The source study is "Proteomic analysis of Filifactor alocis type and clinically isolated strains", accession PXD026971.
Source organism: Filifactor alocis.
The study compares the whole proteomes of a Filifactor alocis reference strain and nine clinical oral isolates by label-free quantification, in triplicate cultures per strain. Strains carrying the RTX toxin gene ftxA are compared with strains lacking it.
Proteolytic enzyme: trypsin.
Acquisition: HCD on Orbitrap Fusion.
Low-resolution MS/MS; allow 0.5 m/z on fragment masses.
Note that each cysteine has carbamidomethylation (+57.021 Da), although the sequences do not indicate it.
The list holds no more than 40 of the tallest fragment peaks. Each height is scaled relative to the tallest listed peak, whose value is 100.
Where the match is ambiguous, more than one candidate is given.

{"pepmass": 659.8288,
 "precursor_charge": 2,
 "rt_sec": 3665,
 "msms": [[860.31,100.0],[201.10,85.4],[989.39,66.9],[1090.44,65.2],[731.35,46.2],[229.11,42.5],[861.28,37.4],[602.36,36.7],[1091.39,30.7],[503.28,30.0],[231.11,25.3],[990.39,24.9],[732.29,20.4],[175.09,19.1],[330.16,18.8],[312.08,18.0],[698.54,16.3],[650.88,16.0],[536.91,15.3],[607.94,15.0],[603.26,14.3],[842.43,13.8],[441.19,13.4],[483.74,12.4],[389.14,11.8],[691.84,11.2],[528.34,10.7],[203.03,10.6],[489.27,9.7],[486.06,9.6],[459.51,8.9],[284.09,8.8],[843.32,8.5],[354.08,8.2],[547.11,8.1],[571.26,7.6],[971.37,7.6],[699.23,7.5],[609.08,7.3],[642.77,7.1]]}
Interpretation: DLTEEEVNTLR (prob. 99%)
Mods: none
Mass error: +1.4 ppm
Protein: Small ribosomal subunit protein uS13 (rpsM, D6GQ47)
Position in protein: 47-57
Order not fixed by the main ion series: D1-L2, T9-L10
Peak labels:
ion	m/z
y1	175.09
y3	389.14
y4	503.28
y5	602.36
y6	731.35
y7	860.31
y8	989.39
y9	1090.44
b2	229.11
b3	330.16
y7-H2O	842.43
y8-H2O	971.37
y9-H2O^2	536.91
b3-H2O	312.08
b4-H2O	441.19
b5-NH3	571.26
b6-H2O	699.23
a2	201.10
parent-H2O^2	650.88
y5 13C	603.26
y6 13C	732.29
y7-H2O 13C	843.32
y7 13C	861.28
y8 13C	990.39
y9 13C	1091.39